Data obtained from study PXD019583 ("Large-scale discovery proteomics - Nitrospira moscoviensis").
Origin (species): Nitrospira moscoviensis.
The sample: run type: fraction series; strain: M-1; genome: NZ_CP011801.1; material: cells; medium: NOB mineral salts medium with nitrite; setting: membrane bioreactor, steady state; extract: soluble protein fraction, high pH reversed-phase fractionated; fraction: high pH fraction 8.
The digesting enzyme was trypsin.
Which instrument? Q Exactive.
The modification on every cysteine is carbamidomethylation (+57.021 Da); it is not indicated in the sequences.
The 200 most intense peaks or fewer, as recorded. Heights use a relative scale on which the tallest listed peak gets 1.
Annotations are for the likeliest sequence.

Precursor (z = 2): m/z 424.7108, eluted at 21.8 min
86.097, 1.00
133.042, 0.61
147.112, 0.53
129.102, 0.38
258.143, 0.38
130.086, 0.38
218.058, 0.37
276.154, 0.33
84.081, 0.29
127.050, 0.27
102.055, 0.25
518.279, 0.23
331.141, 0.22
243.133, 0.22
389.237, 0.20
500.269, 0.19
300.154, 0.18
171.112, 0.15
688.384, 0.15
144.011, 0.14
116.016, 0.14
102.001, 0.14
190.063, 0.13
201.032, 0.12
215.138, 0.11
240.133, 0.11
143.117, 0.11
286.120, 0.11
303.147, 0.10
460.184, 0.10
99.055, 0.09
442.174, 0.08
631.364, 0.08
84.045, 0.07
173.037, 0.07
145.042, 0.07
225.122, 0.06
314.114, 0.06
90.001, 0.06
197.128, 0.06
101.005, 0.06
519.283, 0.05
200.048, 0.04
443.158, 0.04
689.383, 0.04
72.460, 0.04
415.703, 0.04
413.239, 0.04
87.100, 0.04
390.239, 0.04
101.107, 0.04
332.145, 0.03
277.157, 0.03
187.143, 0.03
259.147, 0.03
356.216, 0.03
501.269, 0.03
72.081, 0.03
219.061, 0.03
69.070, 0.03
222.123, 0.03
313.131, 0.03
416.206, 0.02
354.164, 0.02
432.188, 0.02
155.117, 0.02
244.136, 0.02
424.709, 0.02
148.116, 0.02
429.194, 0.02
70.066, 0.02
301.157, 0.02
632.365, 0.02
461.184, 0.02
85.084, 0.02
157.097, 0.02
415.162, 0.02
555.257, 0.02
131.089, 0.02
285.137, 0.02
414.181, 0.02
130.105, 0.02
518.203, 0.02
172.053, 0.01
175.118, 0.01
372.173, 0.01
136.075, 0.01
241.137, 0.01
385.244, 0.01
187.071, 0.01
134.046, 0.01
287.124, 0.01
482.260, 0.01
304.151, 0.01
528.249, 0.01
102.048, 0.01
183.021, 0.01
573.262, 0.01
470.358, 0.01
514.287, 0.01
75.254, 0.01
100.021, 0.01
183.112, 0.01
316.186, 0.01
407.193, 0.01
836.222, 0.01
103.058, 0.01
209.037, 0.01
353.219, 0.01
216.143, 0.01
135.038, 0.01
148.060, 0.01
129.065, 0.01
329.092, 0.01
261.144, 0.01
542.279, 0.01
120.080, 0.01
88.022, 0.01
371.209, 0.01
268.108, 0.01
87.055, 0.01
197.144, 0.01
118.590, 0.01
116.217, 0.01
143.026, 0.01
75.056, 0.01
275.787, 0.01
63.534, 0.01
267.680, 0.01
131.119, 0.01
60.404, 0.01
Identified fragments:
84.045	imm(E-H2O)
84.081	imm(K-NH3)
85.084	imm(K-NH3) isotope
86.097	imm(L/I)
87.100	imm(L/I) isotope
101.107	imm(K)
102.055	imm(E)
103.058	imm(E) isotope
129.102	y1-H2O+
130.086	y1-NH3+
130.105	y1-H2O+ isotope
131.089	y1-NH3+ isotope
133.042	a1+
134.046	a1+ isotope
143.117	GI-CO internal
147.112	y1+
148.116	y1+ isotope
171.112	GI internal
190.063	a2+
200.048	b2-H2O+
215.138	IE-CO internal
216.143	IE-CO internal isotope
218.058	b2+
219.061	b2+ isotope
225.122	IE-H2O internal
243.133	IE internal
244.136	IE internal isotope
258.143	y2-H2O+
259.147	y2-H2O+ isotope
276.154	y2+
277.157	y2+ isotope
300.154	GIE internal
301.157	GIE internal isotope
303.147	a3+
304.151	a3+ isotope
313.131	b3-H2O+
316.186	y5++
331.141	b3+
332.145	b3+ isotope
354.164	EIE-H2O internal
356.216	IEI internal
372.173	EIE internal
389.237	y3+
390.239	y3+ isotope
413.239	GIEI internal
415.703	precursor-H2O++
416.206	precursor-H2O++ isotope
424.709	precursor++
432.188	a4+
442.174	b4-H2O+
460.184	b4+
461.184	b4+ isotope
500.269	y4-H2O+
501.269	y4-H2O+ isotope
518.279	y4+
519.283	y4+ isotope
555.257	b5-H2O+
573.262	b5+
631.364	y5+
632.365	y5+ isotope
688.384	y6+
689.383	y6+ isotope
Rank 1: CGIEIEK, near certain, 99%
PTMs: only the fixed ones; Chemical formula: C35H61N9O13S; Theoretical neutral mass: 847.4110 Da; Error: -4.6 ppm; Explained intensity: 78%; Bonds covered: 6 of 6; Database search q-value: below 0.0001; Species: Nitrospira moscoviensis; Order taken from the database: none